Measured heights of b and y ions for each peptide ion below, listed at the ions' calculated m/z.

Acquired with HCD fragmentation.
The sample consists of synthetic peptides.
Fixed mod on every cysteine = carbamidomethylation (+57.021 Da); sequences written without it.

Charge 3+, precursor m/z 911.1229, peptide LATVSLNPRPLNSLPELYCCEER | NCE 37
peak(175.1190, 28) (y1)
peak(185.1284, 40) (b2)
peak(286.1761, 30) (b3)
peak(304.1616, 22) (y2)
peak(472.2766, 4) (b5)
peak(593.2348, 7) (y4)
peak(628.2578, 11) (y9(2+))
peak(753.2654, 22) (y5)
peak(916.3287, 36) (y6)
peak(952.5574, 5) (b9)
peak(968.4562, 5) (y15(2+))
peak(1016.9826, 42) (y16(2+))
peak(1029.4128, 37) (y7)
peak(1074.0040, 26) (y17(2+))
peak(1130.5461, 21) (y18(2+))
peak(1158.4554, 15) (y8)
peak(1174.0621, 62) (y19(2+))
peak(1223.5963, 19) (y20(2+))
peak(1255.5082, 100) (y9)
peak(1274.1201, 16) (y21(2+))
peak(1309.6387, 11) (y22(2+))
peak(1363.7692, 7) (b13)
peak(1368.5923, 4) (y10)
peak(1476.8533, 10) (b14)
peak(1779.8041, 7) (y14)

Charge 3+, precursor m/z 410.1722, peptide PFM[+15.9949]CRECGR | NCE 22
peak(175.1190, 1) (y1)
peak(232.1404, 1) (y2)
peak(245.1284, 7) (b2)
peak(339.1610, 1) (y5(2+))
peak(354.6515, 1) (b5(2+))
peak(392.1638, 3) (b3)
peak(392.1711, 3) (y3)
peak(419.1727, 10) (b6(2+))
peak(419.1764, 10) (y6(2+))
peak(492.6941, 52) (y7(2+))
peak(521.2137, 1) (y4)
peak(566.2283, 100) (y8(2+))

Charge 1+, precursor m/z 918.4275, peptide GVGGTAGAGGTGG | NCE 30
peak(133.0608, 2) (y2)
peak(157.0972, 4) (b2)
peak(214.1186, 3) (b3)
peak(234.1084, 21) (y3)
peak(271.1401, 7) (b4)
peak(291.1299, 11) (y4)
peak(348.1514, 26) (y5)
peak(372.1878, 10) (b5)
peak(419.1885, 31) (y6)
peak(443.2249, 16) (b6)
peak(476.2100, 100) (y7)
peak(500.2463, 18) (b7)
peak(547.2471, 64) (y8)
peak(571.2834, 41) (b8)
peak(628.3049, 15) (b9)
peak(648.2947, 14) (y9)
peak(685.3264, 12) (b10)
peak(705.3162, 11) (y10)
peak(762.3376, 29) (y11)
peak(786.3741, 15) (b11)
peak(843.3955, 7) (b12)
peak(861.4061, 1) (y12)

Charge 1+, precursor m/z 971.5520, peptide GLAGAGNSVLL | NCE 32
peak(171.1128, 30) (b2)
peak(242.1499, 34) (b3)
peak(245.1860, 36) (y2)
peak(299.1714, 61) (b4)
peak(344.2544, 8) (y3)
peak(370.2085, 100) (b5)
peak(427.2299, 57) (b6)
peak(541.2729, 42) (b7)
peak(628.3049, 85) (b8)
peak(727.3734, 51) (b9)
peak(730.4094, 8) (y8)
peak(801.4465, 10) (y9)
peak(840.4574, 16) (b10)

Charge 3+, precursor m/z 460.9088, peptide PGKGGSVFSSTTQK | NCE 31
peak(147.1128, 8) (y1)
peak(155.0815, 2) (b2)
peak(199.1133, 1) (b5(2+))
peak(242.6293, 1) (b6(2+))
peak(275.1714, 11) (y2)
peak(282.6530, 1) (y5(2+))
peak(283.1765, 14) (b3)
peak(292.1635, 8) (b7(2+))
peak(326.1690, 2) (y6(2+))
peak(340.1979, 3) (b4)
peak(365.6978, 3) (b8(2+))
peak(376.2191, 17) (y3)
peak(397.2194, 6) (b5)
peak(399.7032, 6) (y7(2+))
peak(409.2138, 3) (b9(2+))
peak(452.7298, 1) (b10(2+))
peak(477.2667, 19) (y4)
peak(484.2514, 12) (b6)
peak(503.2536, 1) (b11(2+))
peak(564.2988, 47) (y5)
peak(583.3198, 38) (b7)
peak(613.8224, 1) (y12(2+))
peak(642.3331, 6) (y13(2+))
peak(651.3308, 100) (y6)
peak(730.3882, 6) (b8)
peak(798.3992, 38) (y7)
peak(817.4203, 1) (b9)
peak(897.4677, 1) (y8)
peak(904.4523, 1) (b10)
peak(1005.5000, 1) (b11)
peak(1098.5426, 1) (y11)

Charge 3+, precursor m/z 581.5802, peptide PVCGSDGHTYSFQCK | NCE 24
peak(147.1128, 3) (y1)
peak(197.1284, 15) (b2)
peak(307.1435, 4) (y2)
peak(357.1591, 4) (b3)
peak(405.6636, 6) (b8(2+))
peak(456.1874, 5) (b9(2+))
peak(535.7398, 2) (y8(2+))
peak(537.7191, 2) (b10(2+))
peak(564.2505, 10) (y9(2+))
peak(582.2704, 100) (y4)
peak(616.2396, 3) (b6)
peak(669.3025, 4) (y5)
peak(693.7908, 9) (y12(2+))
peak(773.8061, 40) (y13(2+))
peak(823.3403, 11) (y14(2+))
peak(832.3658, 5) (y6)
peak(933.4135, 5) (y7)

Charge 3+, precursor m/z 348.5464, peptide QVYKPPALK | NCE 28
peak(147.1128, 29) (y1)
peak(214.6470, 2) (y4(2+))
peak(228.1343, 2) (b2)
peak(260.1969, 19) (y2)
peak(263.1734, 24) (y5(2+))
peak(327.2209, 8) (y6(2+))
peak(331.2340, 13) (y3)
peak(408.7525, 5) (y7(2+))
peak(428.2867, 55) (y4)
peak(449.2633, 5) (b8(2+))
peak(458.2867, 7) (y8(2+))
peak(525.3395, 100) (y5)
peak(653.4344, 6) (y6)
peak(713.3981, 3) (b6)
peak(816.4978, 2) (y7)

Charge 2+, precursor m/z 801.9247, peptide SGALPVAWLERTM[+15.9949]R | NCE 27
peak(175.1190, 75) (y1)
peak(216.0979, 100) (b3)
peak(329.1819, 41) (b4)
peak(423.2020, 14) (y3)
peak(426.2347, 14) (b5)
peak(579.3032, 62) (y4)
peak(596.3402, 15) (b7)
peak(637.8373, 73) (y10(2+))
peak(1024.5463, 37) (b10)
peak(1274.6674, 15) (y10)
peak(1428.7303, 14) (b13)

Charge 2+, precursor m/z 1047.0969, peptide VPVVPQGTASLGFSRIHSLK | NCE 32
peak(197.1284, 31) (b2)
peak(296.1969, 56) (b3)
peak(395.2653, 16) (b4)
peak(849.9680, 70) (y16(2+))
peak(899.5021, 10) (y17(2+))
peak(974.0442, 6) (b19(2+))
peak(997.5627, 16) (y19(2+))
peak(1044.5948, 10) (y9)
peak(1244.7109, 8) (y11)
peak(1315.7480, 5) (y12)
peak(1473.8173, 15) (y14)
peak(1601.8759, 7) (y15)
peak(1698.9286, 100) (y16)

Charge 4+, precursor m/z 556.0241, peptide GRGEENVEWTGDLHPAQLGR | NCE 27
peak(175.1190, 1) (y1)
peak(232.1404, 3) (y2)
peak(265.1219, 3) (b5(2+))
peak(321.1901, 5) (y6(2+))
peak(322.1433, 9) (b6(2+))
peak(345.2245, 2) (y3)
peak(371.6776, 16) (b7(2+))
peak(388.8755, 4) (y11(3+))
peak(389.7196, 7) (y7(2+))
peak(400.1939, 3) (b4)
peak(436.1989, 7) (b8(2+))
peak(446.2616, 11) (y8(2+))
peak(450.9019, 6) (y12(3+))
peak(473.2831, 2) (y4)
peak(493.9161, 1) (y13(3+))
peak(503.7751, 5) (y9(2+))
peak(529.2365, 14) (b5)
peak(529.2385, 14) (b9(2+))
peak(532.2858, 59) (y10(2+))
peak(579.7623, 2) (b10(2+))
peak(582.8096, 73) (y11(2+))
peak(641.3729, 48) (y6)
peak(643.2794, 57) (b6)
peak(663.9853, 1) (b18(3+))
peak(675.8493, 100) (y12(2+))
peak(740.3706, 33) (y13(2+))
peak(742.3478, 32) (b7)
peak(778.4318, 8) (y7)
peak(789.9048, 2) (y14(2+))
peak(871.3904, 26) (b8)
peak(891.5159, 3) (y8)
peak(1057.4697, 1) (b9)
peak(1063.5643, 2) (y10)
peak(1164.6119, 1) (y11)

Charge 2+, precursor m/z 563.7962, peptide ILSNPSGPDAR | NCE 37
peak(175.1190, 8) (y1)
peak(227.1754, 29) (b2)
peak(246.1561, 64) (y2)
peak(314.2074, 5) (b3)
peak(350.1747, 26) (y7(2+))
peak(361.1830, 1) (y3)
peak(407.1961, 1) (y8(2+))
peak(428.2504, 1) (b4)
peak(458.2358, 7) (y4)
peak(515.2573, 18) (y5)
peak(602.2892, 22) (y6)
peak(699.3420, 100) (y7)
peak(813.3849, 14) (y8)
peak(900.4170, 77) (y9)
peak(1013.5010, 9) (y10)

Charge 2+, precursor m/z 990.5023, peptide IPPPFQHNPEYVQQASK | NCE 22
peak(211.1441, 20) (b2)
peak(234.1448, 2) (y2)
peak(305.1819, 6) (y3)
peak(308.1969, 2) (b3)
peak(433.2405, 6) (y4)
peak(552.3181, 1) (b5)
peak(561.2991, 9) (y5)
peak(660.3675, 3) (y6)
peak(680.3766, 4) (b6)
peak(788.3812, 2) (y13(2+))
peak(823.4308, 4) (y7)
peak(838.4150, 5) (b14(2+))
peak(873.9335, 14) (b15(2+))
peak(885.4339, 100) (y15(2+))
peak(917.4496, 5) (b16(2+))
peak(931.4785, 8) (b8)
peak(933.9603, 81) (y16(2+))
peak(1049.5262, 11) (y9)
peak(1157.5739, 3) (b10)
peak(1163.5691, 4) (y10)
peak(1300.6281, 4) (y11)
peak(1320.6372, 3) (b11)
peak(1419.7056, 5) (b12)
peak(1547.7642, 3) (b13)
peak(1672.8077, 2) (y14)
peak(1675.8228, 2) (b14)
peak(1769.8606, 18) (y15)

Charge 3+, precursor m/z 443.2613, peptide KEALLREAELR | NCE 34
peak(175.1190, 22) (y1)
peak(209.1264, 1) (y3(2+))
peak(258.1448, 1) (b2)
peak(288.2030, 42) (y2)
peak(309.1663, 1) (y5(2+))
peak(329.1819, 1) (b3)
peak(356.2292, 1) (b6(2+))
peak(387.2169, 2) (y6(2+))
peak(417.2456, 2) (y3)
peak(420.7505, 1) (b7(2+))
peak(442.2660, 1) (b4)
peak(443.7589, 6) (y7(2+))
peak(456.2691, 1) (b8(2+))
peak(488.2827, 5) (y4)
peak(500.3009, 7) (y8(2+))
peak(520.7904, 1) (b9(2+))
peak(535.8195, 55) (y9(2+))
peak(555.3501, 1) (b5)
peak(577.3324, 1) (b10(2+))
peak(600.3408, 100) (y10(2+))
peak(617.3253, 5) (y5)

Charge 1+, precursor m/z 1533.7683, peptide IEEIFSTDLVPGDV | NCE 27
peak(243.1339, 7) (b2)
peak(372.1765, 33) (b3)
peak(387.1874, 36) (y4)
peak(485.2606, 24) (b4)
peak(486.2558, 9) (y5)
peak(632.3290, 28) (b5)
peak(719.3610, 11) (b6)
peak(935.4357, 100) (b8)
peak(1048.5198, 47) (b9)
peak(1147.5881, 22) (b10)